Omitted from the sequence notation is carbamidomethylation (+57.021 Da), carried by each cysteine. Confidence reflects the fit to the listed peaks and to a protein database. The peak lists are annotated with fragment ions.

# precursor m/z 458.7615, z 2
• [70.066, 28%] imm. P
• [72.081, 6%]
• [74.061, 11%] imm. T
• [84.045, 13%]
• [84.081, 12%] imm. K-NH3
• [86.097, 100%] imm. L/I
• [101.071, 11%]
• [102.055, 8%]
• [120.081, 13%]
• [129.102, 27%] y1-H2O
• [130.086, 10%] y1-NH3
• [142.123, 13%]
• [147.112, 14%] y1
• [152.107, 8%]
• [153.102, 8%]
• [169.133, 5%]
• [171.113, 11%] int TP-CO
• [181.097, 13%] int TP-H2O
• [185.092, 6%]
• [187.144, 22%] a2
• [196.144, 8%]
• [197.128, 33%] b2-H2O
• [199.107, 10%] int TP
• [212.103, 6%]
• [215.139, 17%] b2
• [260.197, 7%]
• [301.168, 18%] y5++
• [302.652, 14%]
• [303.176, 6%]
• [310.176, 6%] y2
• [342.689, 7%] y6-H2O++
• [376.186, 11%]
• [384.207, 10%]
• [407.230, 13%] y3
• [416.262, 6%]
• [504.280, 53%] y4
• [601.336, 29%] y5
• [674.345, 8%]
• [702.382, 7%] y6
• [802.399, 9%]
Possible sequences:
1. LTTPPPYK - 99%
Monoisotopic mass: 915.5066 Da; Precursor error: +2.0 ppm; Matched intensity: 72%; Backbone bonds with an ion: 6 of 7; Stretches of unproven order: L1-T2

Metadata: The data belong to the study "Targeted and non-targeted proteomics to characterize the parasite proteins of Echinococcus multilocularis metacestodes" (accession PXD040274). Organism(s): Echinococcus multilocularis. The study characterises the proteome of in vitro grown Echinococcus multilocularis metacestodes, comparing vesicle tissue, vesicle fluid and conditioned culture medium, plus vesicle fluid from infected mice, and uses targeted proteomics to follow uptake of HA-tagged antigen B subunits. Sample conditions: material: metacestode vesicle tissue; method: nanoLC C18, Q Exactive, data-dependent label-free. The protease here was trypsin. Method used for fragmentation: HCD.